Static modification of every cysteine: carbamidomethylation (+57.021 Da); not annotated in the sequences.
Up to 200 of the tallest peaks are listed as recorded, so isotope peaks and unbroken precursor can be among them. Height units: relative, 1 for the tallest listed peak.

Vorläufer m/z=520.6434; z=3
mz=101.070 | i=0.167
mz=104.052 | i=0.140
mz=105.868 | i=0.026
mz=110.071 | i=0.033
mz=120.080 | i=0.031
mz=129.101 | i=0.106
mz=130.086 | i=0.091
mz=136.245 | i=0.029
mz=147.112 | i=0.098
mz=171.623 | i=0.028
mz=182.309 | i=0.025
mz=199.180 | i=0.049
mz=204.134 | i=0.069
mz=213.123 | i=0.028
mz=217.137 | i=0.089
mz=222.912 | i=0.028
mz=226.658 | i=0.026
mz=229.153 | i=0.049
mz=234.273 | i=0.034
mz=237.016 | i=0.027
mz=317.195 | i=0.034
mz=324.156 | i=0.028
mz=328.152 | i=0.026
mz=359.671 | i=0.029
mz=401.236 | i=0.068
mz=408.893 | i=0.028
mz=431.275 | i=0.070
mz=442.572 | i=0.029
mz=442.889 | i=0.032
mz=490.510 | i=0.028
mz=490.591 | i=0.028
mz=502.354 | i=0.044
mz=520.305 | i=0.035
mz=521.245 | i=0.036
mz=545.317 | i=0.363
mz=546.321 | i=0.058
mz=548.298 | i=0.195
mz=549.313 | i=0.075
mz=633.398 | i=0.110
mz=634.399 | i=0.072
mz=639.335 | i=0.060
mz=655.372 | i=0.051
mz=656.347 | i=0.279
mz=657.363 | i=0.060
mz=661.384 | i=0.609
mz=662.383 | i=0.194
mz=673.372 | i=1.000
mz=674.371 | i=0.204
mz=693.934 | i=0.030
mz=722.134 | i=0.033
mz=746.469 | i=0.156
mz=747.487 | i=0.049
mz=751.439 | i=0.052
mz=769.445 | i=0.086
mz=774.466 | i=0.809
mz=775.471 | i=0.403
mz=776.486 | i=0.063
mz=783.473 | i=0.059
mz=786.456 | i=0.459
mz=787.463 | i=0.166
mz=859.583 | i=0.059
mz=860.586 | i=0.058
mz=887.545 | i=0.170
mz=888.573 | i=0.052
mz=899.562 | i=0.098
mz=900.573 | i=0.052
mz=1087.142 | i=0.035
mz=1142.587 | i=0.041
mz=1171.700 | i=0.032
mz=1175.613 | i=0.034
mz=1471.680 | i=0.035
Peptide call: MIRFILIQNRAGK - 0.99
PTMs: none | Precursor error: -3.0 ppm | Share of listed intensity explained: 75% | Stretches of unproven order: M1-R3, R10-A11
Marked peaks: 101.070 imm Q; 104.052 imm M; 120.080 imm F; 129.101 y1-H2O; 130.086 y1-NH3; 147.112 y1; 204.134 y2; 217.137 a2; 401.236 b3; 431.275 y4; 520.305 a4; 545.317 y5; 546.321 y5 iso1; 548.298 b4; 656.347 y6-NH3; 661.384 b5; 662.383 b5 iso1; 673.372 y6; 674.371 y6 iso1; 746.469 a6; 774.466 b6; 775.471 b6 iso1; 786.456 y7; 787.463 y7 iso1; 887.545 b7

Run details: Origin (species): Homo sapiens. The peptides result from digestion with trypsin. Fragmentation mode: HCD.